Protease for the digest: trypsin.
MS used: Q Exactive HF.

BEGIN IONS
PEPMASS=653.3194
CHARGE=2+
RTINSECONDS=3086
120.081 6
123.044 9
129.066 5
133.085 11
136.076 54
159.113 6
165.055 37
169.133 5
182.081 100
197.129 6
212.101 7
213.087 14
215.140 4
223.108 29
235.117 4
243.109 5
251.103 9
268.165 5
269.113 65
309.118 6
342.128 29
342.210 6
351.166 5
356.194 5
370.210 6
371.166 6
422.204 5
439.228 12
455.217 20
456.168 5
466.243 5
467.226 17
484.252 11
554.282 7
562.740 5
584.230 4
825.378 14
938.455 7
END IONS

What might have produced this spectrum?
AGLGANPDEIVSY
Reliability: very high

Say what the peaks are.
129.07: b2 | 136.08: Y immonium | 182.08: y1 | 212.10: int NP | 213.09: int PD | 243.11: int GAN | 251.10: y2-H2O | 269.11: y2 | 342.13: int PDE | 356.19: int LGAN | 370.21: b5 | 455.22: int PDEI | 466.24: b6-H2O | 467.23: b6-NH3 | 484.25: b6 | 554.28: int PDEIV | 825.38: b9 | 938.46: b10

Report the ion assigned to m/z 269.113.
m/z: 269.113 | Ion: y2 | Description: the last 2 residues (SY), charge 1+

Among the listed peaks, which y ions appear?
y1 and y2.

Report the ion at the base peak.
The peak at m/z 182.081 is the ion y1, which here means the last residue (Y), charge 1+.